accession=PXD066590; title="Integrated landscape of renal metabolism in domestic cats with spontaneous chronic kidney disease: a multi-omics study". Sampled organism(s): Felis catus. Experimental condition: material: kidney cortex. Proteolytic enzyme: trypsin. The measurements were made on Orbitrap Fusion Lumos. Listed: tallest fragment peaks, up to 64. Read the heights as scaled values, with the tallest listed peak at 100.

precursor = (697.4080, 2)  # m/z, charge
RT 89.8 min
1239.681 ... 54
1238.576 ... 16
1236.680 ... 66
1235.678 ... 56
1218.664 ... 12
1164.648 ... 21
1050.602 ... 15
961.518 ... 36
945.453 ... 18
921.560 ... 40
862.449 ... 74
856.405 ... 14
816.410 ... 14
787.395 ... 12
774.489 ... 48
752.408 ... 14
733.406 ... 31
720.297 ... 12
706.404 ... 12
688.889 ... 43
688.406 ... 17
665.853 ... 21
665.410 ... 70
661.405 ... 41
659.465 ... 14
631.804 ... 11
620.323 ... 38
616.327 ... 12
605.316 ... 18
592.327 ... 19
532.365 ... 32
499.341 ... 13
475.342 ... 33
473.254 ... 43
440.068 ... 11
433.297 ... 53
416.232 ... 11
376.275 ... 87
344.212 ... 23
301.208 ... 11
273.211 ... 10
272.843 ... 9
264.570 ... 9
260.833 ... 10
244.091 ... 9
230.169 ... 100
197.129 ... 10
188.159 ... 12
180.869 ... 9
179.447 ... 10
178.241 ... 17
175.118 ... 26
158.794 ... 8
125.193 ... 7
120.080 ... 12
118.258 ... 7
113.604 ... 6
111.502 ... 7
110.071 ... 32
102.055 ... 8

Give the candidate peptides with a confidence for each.
1) [+229.1629]-NEFLEVGK[+229.1629] [secure]

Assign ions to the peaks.
ion	m/z
tag ion	230.169
y_1	376.275
b_5	862.449
y_2	433.297
y_5	774.489
precursor-NH3^2	688.889
b_2	473.254
y_4	661.405
y_6	921.560
b_3	620.323
b_6	961.518
y_3	532.365
b_4	733.406
b_1	344.212
a_3	592.327
precursor-H2O^2	688.406
y_7	1050.602
imm F	120.080
imm E	102.055

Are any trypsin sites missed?
Zero.

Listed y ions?
y1, y2, y3, y4, y5, y6 and y7.

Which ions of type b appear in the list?
b1, b2, b3, b4, b5 and b6.

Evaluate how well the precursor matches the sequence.
That is an error of -0.3 ppm, since the calculated m/z is 697.4082.